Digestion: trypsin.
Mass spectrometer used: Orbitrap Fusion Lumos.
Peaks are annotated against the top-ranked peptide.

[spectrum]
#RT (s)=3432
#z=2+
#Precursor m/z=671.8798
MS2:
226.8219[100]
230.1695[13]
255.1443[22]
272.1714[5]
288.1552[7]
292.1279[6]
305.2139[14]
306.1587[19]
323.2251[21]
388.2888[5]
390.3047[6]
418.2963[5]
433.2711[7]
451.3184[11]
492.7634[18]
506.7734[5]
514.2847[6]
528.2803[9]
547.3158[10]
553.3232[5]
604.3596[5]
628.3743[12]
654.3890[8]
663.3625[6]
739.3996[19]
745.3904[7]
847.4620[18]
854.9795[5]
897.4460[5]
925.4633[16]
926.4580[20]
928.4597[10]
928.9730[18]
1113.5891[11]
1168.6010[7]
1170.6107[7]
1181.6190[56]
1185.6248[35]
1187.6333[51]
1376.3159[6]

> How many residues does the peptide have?
9 residues in total.

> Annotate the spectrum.
553.3232 → y5
739.3996 → y6
925.4633 → y8
418.2963 → b1
604.3596 → b3
847.4620 → b5
492.7634 → b6++
528.2803 → b7++
390.3047 → a1
663.3625 → precursor-NH3++
305.2139 → whole tag

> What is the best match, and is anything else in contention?
[TMTpro]-IGEWGHAIR
Match probability: 99%

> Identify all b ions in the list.
b1, b3, b5, b6 and b7.